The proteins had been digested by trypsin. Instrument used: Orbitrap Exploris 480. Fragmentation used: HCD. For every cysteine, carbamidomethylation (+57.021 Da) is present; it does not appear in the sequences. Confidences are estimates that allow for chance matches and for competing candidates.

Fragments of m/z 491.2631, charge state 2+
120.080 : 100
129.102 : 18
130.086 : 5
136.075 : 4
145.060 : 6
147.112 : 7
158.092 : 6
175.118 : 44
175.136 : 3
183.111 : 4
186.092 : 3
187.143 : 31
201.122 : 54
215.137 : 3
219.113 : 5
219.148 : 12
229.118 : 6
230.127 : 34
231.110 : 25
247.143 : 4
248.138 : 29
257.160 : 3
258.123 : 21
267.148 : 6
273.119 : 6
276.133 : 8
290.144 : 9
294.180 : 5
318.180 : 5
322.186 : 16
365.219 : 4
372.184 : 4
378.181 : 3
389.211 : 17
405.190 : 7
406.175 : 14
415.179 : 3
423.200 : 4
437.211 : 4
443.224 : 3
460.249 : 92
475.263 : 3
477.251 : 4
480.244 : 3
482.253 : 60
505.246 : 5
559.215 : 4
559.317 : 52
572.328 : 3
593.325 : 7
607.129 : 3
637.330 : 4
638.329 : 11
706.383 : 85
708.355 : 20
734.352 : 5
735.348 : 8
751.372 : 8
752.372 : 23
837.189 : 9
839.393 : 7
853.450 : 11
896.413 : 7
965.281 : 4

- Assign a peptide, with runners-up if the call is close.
  QFFVAVDR
Estimated probability: 99%

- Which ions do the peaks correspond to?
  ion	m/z
imm. F	120.080
y(4)	460.249
y(6)	706.383
p-H2O++	482.253
y(5)	559.317
y(1)	175.118
a(2)	248.138
b(2)-H2O	258.123
y(3)	389.211
b(3)-NH3	406.175
int FV-CO	219.148
y(7)	853.450
y(2)	290.144
b(2)	276.133
b(3)-H2O	405.190
y(2)-NH3	273.119
y(1)-NH3	158.092
int FVA	318.180
b(4)-NH3	505.246
int FV	247.143
b(3)	423.200
y(3)-NH3	372.184
y(4)-NH3	443.224